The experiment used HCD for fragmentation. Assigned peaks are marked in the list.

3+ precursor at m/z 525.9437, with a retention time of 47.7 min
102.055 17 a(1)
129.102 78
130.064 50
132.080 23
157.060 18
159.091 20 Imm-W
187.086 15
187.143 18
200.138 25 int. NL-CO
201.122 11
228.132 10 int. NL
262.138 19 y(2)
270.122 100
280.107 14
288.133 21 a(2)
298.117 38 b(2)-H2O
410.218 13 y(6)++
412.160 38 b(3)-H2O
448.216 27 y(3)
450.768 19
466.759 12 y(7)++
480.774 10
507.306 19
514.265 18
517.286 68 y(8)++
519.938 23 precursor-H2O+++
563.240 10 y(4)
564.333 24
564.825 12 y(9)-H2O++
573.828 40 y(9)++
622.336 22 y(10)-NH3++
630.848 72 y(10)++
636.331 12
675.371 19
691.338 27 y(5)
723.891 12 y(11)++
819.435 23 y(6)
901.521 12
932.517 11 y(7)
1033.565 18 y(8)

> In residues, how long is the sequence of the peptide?
Residues: 12.

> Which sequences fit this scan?
EWNLTIKKDWKD (prob. 99%)

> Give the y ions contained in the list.
y2, y3, y4, y5, y6, y7, y8, y9, y10 and y11.

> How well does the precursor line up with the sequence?
Error 0.0 ppm vs. calculated m/z 525.9437.

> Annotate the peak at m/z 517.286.
That's y(8)++ at m/z 517.286, in other words the last 8 residues (TIKKDWKD), charge 2+.

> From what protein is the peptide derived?
Rho GDP-dissociation inhibitor 1 (ARHGDIA, P52565), residues 193 to 204.